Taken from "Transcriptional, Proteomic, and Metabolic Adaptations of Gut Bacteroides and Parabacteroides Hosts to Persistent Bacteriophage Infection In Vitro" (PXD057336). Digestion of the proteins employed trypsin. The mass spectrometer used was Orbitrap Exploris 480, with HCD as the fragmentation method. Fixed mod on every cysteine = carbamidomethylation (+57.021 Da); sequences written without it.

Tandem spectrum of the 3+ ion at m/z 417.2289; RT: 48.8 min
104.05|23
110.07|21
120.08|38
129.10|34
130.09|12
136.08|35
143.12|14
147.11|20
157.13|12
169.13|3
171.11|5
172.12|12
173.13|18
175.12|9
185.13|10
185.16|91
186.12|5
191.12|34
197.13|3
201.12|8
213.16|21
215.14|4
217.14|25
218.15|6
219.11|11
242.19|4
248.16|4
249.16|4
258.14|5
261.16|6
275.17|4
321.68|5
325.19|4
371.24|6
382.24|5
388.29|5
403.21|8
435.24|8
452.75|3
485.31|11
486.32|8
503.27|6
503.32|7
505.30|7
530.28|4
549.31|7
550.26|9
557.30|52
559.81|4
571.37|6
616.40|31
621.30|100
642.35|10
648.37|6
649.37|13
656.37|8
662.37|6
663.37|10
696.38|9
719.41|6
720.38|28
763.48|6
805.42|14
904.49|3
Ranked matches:
  MLTVYHGSITK (high, 90%)
Error: +9.0 ppm | Intensity explained: 26% | Cleavages seen: 8 of 10 | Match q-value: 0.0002 | From protein: DUF3990 domain-containing protein (DWX27_17620, A0A3E4IKA0) | Position in protein: 1-11 | Precursor neutral mass: 1248.665 Da | Residues the ladder does not order: G7-I9
What each peak is:
imm. M: 104.05
imm. H: 110.07
y1-H2O: 129.10
y1-NH3: 130.09
imm. Y: 136.08
y1: 147.11
a2: 217.14
y2: 248.16
GSI internal: 258.14
y6^2+: 321.68
y7^2+: 403.21
y8^2+: 452.75
y9^2+: 503.27
y5: 505.30
y10^2+: 559.81
y6: 642.35
y7: 805.42
y8: 904.49